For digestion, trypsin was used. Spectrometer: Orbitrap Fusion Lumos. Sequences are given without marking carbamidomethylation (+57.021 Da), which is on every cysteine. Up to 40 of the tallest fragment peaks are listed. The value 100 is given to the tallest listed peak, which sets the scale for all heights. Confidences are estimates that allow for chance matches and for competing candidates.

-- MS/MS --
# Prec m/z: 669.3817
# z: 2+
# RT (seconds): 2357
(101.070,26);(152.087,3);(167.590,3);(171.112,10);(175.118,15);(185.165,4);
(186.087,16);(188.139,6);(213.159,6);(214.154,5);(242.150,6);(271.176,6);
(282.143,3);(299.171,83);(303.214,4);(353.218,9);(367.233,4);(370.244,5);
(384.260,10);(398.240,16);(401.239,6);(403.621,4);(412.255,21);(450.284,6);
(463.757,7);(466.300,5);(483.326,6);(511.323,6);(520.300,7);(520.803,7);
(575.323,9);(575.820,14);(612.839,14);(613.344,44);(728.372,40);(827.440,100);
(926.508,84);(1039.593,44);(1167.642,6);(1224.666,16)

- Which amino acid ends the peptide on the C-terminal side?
  R = arginine.

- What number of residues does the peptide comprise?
  It contains 11 residues.

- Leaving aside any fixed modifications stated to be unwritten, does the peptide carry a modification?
  No.

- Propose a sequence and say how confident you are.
  IGQLVVDYFKR
Estimated confidence: very strong, 99%

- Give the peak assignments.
  y1: 175.12
y2: 303.21
y3: 450.28
y4: 613.34
y5: 728.37
y6: 827.44
y7: 926.51
y7++: 463.76
y8: 1039.59
y8++: 520.30
y9: 1167.64
y10: 1224.67
y10++: 612.84
b2: 171.11
b3: 299.17
b4: 412.26
b5: 511.32
y9-H2O++: 575.32
y9-NH3++: 575.82
b3-NH3: 282.14
a3: 271.18
a4: 384.26
a5: 483.33
LV-CO internal: 185.17
GQ internal: 186.09
LV internal: 213.16
QL-CO internal: 214.15
QL internal: 242.15
GQLV internal: 398.24
Imm-Q: 101.07
y8++ iso1: 520.80

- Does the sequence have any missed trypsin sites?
  Uncut after K10; total 1.

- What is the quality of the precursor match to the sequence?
  Against the calculated m/z of 669.3824, the error is -1.1 ppm.

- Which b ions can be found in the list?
  b2, b3, b4 and b5.